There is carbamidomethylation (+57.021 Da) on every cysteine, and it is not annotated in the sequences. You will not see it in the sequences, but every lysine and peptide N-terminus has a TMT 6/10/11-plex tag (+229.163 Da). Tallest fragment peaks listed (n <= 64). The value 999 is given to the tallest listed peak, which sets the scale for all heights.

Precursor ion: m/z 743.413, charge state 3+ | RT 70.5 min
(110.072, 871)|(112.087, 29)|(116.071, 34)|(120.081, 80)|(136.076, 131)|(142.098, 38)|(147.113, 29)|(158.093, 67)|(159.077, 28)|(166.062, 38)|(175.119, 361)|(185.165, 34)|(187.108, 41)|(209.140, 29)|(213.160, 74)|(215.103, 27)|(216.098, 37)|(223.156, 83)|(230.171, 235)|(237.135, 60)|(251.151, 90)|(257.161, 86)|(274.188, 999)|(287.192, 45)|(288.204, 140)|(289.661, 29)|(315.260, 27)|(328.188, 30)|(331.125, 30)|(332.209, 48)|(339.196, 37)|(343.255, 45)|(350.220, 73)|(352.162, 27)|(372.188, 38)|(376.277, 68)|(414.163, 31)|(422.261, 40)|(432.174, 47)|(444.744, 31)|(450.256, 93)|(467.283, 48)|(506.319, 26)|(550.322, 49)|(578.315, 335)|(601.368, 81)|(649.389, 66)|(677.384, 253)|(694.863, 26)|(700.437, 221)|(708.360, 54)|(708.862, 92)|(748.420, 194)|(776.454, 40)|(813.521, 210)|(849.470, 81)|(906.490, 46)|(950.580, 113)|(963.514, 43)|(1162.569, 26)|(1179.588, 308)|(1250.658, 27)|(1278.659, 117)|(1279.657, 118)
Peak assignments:
y2	274.19
imm H	110.07
y1	175.12
b3	578.32
b10	1179.59
b4	677.38
intact tag	230.17
y6	700.44
y7	813.52
b5	748.42
imm Y	136.08
b11 M+1	1279.66
b11	1278.66
y8	950.58
b2	450.26
b12++ M+1	708.86
internal-HL	251.15
y2-NH3	257.16
internal-HL-CO	223.16
b6	849.47
y5	601.37
internal-LV	213.16
internal-VHL	350.22
y1-NH3	158.09
a4	649.39
internal-VH	237.14
b12++	708.36
a3	550.32
y8-NH3++	467.28
b7	906.49
b1	287.19
b8	963.51
internal-DV-CO	187.11
a2	422.26
y3-NH3	372.19
internal-TGG	216.10
internal-LV-CO	185.17
internal-LVD	328.19
internal-GGTD	331.13
imm R-NH3	112.09
internal-VH-CO	209.14
internal-TG	159.08
a11	1250.66
internal-DVH	352.16
internal-DV	215.10
b10-NH3	1162.57
Sequence: GYQVATGGTDVHLVLVDVR
Chance of being right: 99%
Modifications: only the fixed ones | Elemental formula: C96[13C]4H163N26[15N]O30 | Intensity explained: 88% | Measured neutral mass: 2227.217 Da

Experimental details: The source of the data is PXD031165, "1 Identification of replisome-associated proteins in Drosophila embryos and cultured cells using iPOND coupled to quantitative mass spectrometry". The sample derives from Drosophila melanogaster. Sample conditions: extract: iPOND streptavidin pull-down of EdU-labelled nascent chromatin; multiplexed conditions: EdU pulse and thymidine chase replicates. The protease here was trypsin. The technique used to fragment the peptides was HCD.